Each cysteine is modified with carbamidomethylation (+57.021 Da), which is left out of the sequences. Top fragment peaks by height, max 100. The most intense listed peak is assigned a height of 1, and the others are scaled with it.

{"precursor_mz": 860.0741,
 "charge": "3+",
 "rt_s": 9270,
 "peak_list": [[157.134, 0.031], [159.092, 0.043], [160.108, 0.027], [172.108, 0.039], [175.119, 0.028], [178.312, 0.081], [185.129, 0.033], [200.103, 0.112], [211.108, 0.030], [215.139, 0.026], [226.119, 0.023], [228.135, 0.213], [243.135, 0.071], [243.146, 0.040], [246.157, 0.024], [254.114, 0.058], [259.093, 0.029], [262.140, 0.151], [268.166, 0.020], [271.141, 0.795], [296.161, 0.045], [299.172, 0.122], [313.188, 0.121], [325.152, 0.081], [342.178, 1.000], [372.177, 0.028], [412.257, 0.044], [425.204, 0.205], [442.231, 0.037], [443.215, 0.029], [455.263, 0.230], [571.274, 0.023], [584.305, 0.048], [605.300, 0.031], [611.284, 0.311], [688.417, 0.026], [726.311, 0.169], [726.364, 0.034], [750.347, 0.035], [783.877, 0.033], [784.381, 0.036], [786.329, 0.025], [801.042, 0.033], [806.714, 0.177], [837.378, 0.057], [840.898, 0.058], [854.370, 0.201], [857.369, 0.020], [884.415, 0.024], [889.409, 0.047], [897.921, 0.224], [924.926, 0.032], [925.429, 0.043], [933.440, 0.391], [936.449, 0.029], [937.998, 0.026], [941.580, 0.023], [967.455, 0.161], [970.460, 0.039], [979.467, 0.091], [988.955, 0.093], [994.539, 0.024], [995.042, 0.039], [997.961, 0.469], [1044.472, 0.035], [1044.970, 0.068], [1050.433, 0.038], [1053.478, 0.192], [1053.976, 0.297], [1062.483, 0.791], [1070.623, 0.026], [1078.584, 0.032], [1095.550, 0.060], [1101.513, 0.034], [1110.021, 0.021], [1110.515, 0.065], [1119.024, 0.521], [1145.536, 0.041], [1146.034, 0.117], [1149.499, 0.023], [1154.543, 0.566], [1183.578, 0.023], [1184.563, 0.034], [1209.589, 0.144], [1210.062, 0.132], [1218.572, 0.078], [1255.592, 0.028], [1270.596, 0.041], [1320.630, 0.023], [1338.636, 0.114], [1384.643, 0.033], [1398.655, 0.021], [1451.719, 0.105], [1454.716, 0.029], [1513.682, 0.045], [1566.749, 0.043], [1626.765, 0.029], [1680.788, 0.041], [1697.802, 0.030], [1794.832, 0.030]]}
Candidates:
1. [Carbamyl]-VQALEEANNDLENKIQDWYDK (0.70)
Observed mass: 2577.200 Da
Annotation: internal AL-CO 157.134 | immonium W 159.092 | internal QA-CO 172.108 | internal AL 185.129 | internal QA 200.103 | internal LE-CO 215.139 | internal LE 243.135 | a2 243.146 | b2-NH3 254.114 | internal EE 259.093 | y2 262.140 | b2 271.141 | internal QAL 313.188 | b3-NH3 325.152 | b3 342.178 | internal LEE 372.177 | y3 425.204 | internal QALE 442.231 | internal ALEE 443.215 | b4 455.263 | b5 584.305 | y9²⁺ 605.300 | y4 611.284 | y5 726.311 | y11²⁺ 726.364 | y12²⁺ 783.877 | b7 784.381 | y13²⁺ 840.898 | y6 854.370 | y14-NH3²⁺ 889.409 | y14²⁺ 897.921 | y15-NH3²⁺ 924.926 | y15-NH3²⁺ isotope 925.429 | y15²⁺ 933.440 | y7 967.455 | y16-H2O²⁺ 988.955 | y16²⁺ 997.961 | y17-H2O²⁺ 1053.478 | y17-NH3²⁺ 1053.976 | y17²⁺ 1062.483 | y8 1095.550 | y18-H2O²⁺ 1110.021 | y18-NH3²⁺ 1110.515 | y18²⁺ 1119.024 | y19-H2O²⁺ 1145.536 | y19-NH3²⁺ 1146.034 | y19²⁺ 1154.543 | y9 1209.589 | y20-NH3²⁺ 1210.062 | y20²⁺ 1218.572 | y10-H2O 1320.630 | y10 1338.636 | y11 1451.719 | y12 1566.749 | y13 1680.788 | y14 1794.832

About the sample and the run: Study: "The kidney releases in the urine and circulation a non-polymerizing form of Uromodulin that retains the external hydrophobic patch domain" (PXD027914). The sample was taken from Homo sapiens. Sample conditions: method: Orbitrap Fusion Lumos, trypsin digest, EThcD. The proteins had been digested by trypsin. The method of fragmentation was HCD.